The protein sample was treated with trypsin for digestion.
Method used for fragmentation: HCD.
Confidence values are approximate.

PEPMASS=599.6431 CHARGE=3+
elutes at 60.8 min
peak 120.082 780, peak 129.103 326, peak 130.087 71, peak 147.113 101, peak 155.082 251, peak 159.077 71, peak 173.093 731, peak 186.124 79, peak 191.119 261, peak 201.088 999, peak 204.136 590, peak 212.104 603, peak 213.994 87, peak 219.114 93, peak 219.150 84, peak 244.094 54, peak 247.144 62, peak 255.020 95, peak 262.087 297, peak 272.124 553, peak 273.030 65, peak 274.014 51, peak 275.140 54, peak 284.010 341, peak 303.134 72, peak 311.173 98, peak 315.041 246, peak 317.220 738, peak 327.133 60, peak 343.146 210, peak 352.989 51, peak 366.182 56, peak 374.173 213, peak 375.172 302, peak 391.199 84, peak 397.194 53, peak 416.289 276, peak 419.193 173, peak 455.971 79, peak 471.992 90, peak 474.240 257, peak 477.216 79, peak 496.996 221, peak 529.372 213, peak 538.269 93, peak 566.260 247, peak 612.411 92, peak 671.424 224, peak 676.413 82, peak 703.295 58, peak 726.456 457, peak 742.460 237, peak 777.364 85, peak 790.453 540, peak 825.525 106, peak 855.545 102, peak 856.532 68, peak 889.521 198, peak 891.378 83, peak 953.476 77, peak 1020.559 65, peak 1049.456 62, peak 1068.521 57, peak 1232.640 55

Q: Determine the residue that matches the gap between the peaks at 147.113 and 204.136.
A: It works out to 57.023, which fits glycine (G) (residue mass 57.021).

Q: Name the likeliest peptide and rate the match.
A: AEAFFPNMVNM(ox)LVLGK
Probability correct: 0.99

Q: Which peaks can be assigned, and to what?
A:
y1 +K	147.113
y2 +G	204.136
y3 +L	317.220
y4 +V	416.289
y5 +L	529.372
y6 +M(ox)	676.413
y7 +N	790.453
y8 +V	889.521
y9 +M	1020.559
b2 +AE	201.088
b3 +A	272.124
b4 +F	419.193
b5 +F	566.260
b7 +PN	777.364
y1-H2O	129.103
y1-NH3	130.087
y2-H2O	186.124
y6-CH4SO	612.411
y7-CH4SO	726.456
y8-CH4SO	825.525
b8-NH3	891.378
a2	173.093
a4	391.199
a5	538.269
AF-CO internal	191.119
PN internal	212.104
AF internal	219.114
NM(ox) internal	262.087
PNM internal	343.146
AFF internal	366.182
NM(ox)L internal	375.172
VNM(ox)L internal	474.240
PNMVNM(ox) internal	703.295
F immonium	120.082